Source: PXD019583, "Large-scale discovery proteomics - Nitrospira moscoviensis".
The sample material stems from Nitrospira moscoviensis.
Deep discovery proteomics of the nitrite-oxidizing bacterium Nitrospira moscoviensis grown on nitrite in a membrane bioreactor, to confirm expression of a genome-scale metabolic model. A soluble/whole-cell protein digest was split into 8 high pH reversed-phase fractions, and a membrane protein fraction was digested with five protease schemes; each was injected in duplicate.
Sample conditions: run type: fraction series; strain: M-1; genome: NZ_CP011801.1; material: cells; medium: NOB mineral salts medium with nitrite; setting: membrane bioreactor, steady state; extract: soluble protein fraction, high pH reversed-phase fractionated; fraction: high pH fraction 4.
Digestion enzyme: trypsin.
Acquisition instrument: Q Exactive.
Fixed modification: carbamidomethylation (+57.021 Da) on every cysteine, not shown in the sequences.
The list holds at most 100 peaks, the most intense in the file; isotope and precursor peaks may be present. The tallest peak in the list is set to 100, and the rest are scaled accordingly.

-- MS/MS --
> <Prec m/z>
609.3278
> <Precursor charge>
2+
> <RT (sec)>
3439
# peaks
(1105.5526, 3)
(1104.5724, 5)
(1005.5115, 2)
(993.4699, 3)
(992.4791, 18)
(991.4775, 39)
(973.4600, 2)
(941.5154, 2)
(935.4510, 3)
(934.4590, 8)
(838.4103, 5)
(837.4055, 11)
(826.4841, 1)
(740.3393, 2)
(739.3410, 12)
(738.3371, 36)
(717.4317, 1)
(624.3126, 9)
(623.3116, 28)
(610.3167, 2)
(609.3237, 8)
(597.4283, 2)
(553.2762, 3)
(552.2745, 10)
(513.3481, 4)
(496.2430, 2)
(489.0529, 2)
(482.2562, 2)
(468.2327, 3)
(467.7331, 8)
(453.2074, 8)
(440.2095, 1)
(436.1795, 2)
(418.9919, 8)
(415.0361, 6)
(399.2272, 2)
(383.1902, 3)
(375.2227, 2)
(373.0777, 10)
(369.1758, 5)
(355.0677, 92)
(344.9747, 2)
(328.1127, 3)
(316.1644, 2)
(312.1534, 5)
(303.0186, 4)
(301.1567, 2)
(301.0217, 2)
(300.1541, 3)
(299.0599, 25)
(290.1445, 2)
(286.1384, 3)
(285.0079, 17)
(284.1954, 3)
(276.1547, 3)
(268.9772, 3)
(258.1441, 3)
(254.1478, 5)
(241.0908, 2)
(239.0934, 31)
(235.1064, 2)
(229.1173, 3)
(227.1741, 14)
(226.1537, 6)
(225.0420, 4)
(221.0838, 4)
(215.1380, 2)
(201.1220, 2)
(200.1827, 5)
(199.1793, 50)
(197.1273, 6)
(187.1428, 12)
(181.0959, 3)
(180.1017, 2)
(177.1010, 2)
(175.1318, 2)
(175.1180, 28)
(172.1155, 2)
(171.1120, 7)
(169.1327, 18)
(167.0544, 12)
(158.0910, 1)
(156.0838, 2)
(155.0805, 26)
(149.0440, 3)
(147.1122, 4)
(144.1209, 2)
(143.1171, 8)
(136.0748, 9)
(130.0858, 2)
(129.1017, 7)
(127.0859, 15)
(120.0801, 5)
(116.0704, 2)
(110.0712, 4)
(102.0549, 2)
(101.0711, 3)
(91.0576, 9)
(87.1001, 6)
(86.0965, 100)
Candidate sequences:
#1 ILGPVDAVYDR (0.99)
Modified residues: none; Monoisotopic mass: 1216.6452 Da; Intensity explained: 61%; Backbone bonds with an ion: 10 of 10; Measured neutral mass: 1216.641 Da
Identified fragments: y1 (175.1180); y2 (290.1445); y3 (453.2074); y4 (552.2745); y5 (623.3116); y6 (738.3371); y7 (837.4055); y8 (934.4590); y8^2 (467.7331); y9 (991.4775); y9^2 (496.2430); y10 (1104.5724); b2 (227.1741); b3 (284.1954); y1-NH3 (158.0910); y3-NH3 (436.1795); y9-H2O (973.4600); a2 (199.1793); p^2 (609.3237); int GP-CO (127.0859); int LG-CO (143.1171); int GP (155.0805); int PV-CO (169.1327); int LG (171.1120); int PV (197.1273); int GPV (254.1478); int VDA (286.1384); int PVD (312.1534); int GPVD (369.1758); int PVDA (383.1902); int PVDAV (482.2562); immonium L/I (86.0965); immonium Y (136.0748); immonium L/I M+1 (87.1001); int LG-CO M+1 (144.1209); int GP M+1 (156.0838); int LG M+1 (172.1155); a2 M+1 (200.1827); y8^2 M+1 (468.2327); y4 M+1 (553.2762); y5 M+1 (624.3126); y6 M+1 (739.3410); y6 M+2 (740.3393); y7 M+1 (838.4103); y9 M+1 (992.4791)